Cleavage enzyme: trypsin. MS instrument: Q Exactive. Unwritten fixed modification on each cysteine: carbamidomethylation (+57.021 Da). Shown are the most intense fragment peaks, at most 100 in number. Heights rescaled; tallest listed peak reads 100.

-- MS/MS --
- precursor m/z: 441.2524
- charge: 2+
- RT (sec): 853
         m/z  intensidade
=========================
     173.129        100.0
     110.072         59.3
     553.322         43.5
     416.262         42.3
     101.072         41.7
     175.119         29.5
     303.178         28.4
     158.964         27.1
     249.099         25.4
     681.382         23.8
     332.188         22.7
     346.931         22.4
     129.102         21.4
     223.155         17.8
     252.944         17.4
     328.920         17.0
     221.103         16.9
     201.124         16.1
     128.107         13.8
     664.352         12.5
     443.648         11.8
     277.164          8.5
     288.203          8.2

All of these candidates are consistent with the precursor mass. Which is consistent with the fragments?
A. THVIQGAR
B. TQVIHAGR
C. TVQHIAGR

Best fit: C

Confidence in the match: confident
Annotated peaks: immonium Q = 101.072; immonium H = 110.072; a2 = 173.129; y1 = 175.119; b2 = 201.124; y5(2+) = 277.164; y3 = 303.178; y4 = 416.262; y5 = 553.322; y6-NH3 = 664.352; y6 = 681.382